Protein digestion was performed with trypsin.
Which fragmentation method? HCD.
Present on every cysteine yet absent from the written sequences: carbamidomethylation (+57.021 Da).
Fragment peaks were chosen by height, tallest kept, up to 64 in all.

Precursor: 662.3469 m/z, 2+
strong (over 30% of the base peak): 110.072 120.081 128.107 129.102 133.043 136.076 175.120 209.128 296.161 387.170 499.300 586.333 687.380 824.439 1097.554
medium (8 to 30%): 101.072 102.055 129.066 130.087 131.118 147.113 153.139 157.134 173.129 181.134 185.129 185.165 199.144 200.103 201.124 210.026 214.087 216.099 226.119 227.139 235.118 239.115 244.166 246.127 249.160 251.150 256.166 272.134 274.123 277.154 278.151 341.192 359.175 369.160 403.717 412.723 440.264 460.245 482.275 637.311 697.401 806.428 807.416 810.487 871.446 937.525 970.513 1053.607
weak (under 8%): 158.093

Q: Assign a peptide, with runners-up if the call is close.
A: (ac)-LACIHTSPLNR
Confidence: 99%

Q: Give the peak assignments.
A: 110.07 = imm. H, 824.44 = y7, 687.38 = y6, 175.12 = y1, 128.11 = a1, 133.04 = imm. C(cam), 387.17 = b3, 586.33 = y5, 209.13 = b2-H2O, 499.30 = y4, 1097.55 = y9, 403.72 = y7-H2O++, 227.14 = b2, 199.14 = a2, 937.53 = y8, 246.13 = int CI-CO, 412.72 = y7++, 807.42 = y7-NH3, 806.43 = y7-H2O, 239.12 = int HT, 274.12 = int CI, 251.15 = int IH, 482.28 = y4-NH3, 359.18 = a3, 637.31 = b5, 272.13 = y2-NH3, 369.16 = b3-H2O, 158.09 = y1-NH3